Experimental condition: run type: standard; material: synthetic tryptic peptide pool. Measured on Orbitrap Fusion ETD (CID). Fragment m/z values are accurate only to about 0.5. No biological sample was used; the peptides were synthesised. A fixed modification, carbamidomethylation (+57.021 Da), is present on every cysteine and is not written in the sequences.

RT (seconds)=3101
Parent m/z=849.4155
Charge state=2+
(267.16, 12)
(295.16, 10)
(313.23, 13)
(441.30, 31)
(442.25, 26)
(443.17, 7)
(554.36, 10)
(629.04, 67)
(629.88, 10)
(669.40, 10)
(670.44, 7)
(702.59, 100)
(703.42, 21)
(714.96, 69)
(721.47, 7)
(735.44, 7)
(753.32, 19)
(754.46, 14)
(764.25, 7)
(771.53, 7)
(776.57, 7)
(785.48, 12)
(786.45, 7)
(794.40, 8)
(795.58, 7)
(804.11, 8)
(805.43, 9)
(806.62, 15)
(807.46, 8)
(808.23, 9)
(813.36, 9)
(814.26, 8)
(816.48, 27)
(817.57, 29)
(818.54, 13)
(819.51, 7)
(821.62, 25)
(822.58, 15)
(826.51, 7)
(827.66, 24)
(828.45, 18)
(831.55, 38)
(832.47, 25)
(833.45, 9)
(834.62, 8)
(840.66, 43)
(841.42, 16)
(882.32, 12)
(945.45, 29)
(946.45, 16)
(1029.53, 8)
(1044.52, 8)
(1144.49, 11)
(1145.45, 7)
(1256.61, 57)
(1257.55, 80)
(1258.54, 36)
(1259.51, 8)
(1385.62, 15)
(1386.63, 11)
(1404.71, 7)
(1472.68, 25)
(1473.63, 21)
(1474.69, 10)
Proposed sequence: no confident match
Measured neutral mass: 1696.816 Da